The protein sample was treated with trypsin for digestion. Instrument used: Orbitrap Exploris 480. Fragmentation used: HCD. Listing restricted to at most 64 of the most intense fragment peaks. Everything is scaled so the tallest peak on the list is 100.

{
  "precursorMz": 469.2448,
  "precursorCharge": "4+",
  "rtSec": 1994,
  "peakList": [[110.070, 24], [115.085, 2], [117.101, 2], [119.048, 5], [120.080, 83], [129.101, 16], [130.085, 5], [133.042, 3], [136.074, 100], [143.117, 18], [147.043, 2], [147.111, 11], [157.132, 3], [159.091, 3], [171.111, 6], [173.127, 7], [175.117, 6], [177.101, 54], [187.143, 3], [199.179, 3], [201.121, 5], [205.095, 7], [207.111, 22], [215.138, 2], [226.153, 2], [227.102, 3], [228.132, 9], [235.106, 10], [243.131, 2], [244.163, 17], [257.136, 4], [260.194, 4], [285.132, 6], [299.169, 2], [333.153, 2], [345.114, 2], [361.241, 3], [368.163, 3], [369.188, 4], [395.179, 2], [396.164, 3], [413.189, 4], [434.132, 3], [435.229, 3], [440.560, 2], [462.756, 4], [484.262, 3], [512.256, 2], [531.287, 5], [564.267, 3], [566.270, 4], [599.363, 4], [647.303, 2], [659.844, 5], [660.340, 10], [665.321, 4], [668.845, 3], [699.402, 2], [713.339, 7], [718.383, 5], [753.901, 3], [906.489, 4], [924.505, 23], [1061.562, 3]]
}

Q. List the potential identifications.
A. GFYAVQFHPEVTHTLK, near certain

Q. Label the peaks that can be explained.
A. 147.111 y(1), 260.194 y(2), 361.241 y(3), 924.505 y(8), 462.756 y(8) 2+, 1061.562 y(9), 531.287 y(9) 2+, 668.845 y(11) 2+, 718.383 y(12) 2+, 753.901 y(13) 2+, 205.095 b(2), 129.101 y(1)-H2O, 130.085 y(1)-NH3, 906.489 y(8)-H2O, 659.844 y(11)-H2O 2+, 660.340 y(11)-NH3 2+, 177.101 a(2), 143.117 int AV-CO, 171.111 int AV, 173.127 int VT-CO, 187.143 int TL-CO, 201.121 int VT, 207.111 int YA-CO, 215.138 int TL, 227.102 int PE, 228.132 int VQ, 235.106 int YA, 257.136 int FH-CO, 285.132 int FH, 299.169 int AVQ, 413.189 int QFH, 512.256 int VQFH, 665.321 int PEVTHT, 110.070 immonium H, 120.080 immonium F, 136.074 immonium Y

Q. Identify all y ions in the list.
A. y1, y2, y3, y8, y9, y11, y12 and y13.